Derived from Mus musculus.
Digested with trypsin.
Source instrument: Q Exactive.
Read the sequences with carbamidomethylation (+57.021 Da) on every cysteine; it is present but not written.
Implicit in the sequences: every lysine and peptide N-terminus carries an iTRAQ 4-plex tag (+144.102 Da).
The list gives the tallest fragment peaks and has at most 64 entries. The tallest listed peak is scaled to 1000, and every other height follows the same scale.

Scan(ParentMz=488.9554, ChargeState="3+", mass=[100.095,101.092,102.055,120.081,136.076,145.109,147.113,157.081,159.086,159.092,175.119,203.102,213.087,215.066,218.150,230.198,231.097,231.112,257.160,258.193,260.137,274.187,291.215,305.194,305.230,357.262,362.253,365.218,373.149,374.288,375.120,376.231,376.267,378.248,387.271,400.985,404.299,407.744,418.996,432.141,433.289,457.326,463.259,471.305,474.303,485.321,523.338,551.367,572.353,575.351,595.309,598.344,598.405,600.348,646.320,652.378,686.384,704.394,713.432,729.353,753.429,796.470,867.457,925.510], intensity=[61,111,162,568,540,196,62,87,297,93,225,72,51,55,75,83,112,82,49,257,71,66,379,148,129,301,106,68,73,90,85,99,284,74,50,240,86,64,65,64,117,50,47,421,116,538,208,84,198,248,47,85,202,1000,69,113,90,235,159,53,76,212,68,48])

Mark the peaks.
Imm-E (102.055), Imm-Y (136.076), whole tag (145.109), y1 (175.119), a1 (230.198), y2-NH3 (257.160), b1 (258.193), y2 (274.187), b2 (357.262), y3 (387.271), a3 (457.326), y4 (474.303), b3 (485.321), y5 (575.351), b4 (598.405), y6-H2O (686.384), y6 (704.394), y7 (867.457)

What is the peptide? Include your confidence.
LVQLYETSLVR (prob. 0.99)

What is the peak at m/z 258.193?
The peak at m/z 258.193 is the ion b1, which here means the first residue (L), charge 1+.

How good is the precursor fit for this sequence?
Calculation gives m/z 488.9563, hence an error of -1.8 ppm.